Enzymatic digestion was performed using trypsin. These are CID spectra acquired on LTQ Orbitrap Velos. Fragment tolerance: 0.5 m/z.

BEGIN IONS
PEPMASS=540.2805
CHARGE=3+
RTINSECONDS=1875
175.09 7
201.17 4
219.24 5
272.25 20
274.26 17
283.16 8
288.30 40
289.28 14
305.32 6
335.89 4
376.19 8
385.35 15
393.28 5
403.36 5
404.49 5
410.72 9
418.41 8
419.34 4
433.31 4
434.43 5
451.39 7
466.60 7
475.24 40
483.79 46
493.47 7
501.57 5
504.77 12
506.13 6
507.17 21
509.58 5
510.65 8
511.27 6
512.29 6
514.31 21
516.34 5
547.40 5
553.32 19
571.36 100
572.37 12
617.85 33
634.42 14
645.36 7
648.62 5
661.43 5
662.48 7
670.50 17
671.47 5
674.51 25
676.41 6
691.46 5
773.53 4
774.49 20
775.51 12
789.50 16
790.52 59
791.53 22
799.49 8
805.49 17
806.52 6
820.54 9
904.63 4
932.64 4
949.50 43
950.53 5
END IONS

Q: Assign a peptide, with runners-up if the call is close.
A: [iTRAQ8plex]-GGSQGEEVGELPR, probability 99%

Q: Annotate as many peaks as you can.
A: 175.09 = y1; 272.25 = y2; 335.89 = y6^2+; 385.35 = y3; 410.72 = b6^2+; 475.24 = b7^2+; 493.47 = y9^2+; 514.31 = y4; 553.32 = b9^2+ or y5-H2O; 571.36 = y5; 572.37 = y5 M+1; 617.85 = b10^2+; 634.42 = b4; 670.50 = y6; 671.47 = y6 M+1; 674.51 = b11^2+; 691.46 = b5; 799.49 = y7; 820.54 = b6; 949.50 = b7; 950.53 = b7 M+1

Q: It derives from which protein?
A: 2',3'-cyclic-nucleotide 3'-phosphodiesterase (Cnp, P13233, Rattus norvegicus), residues 356 to 368.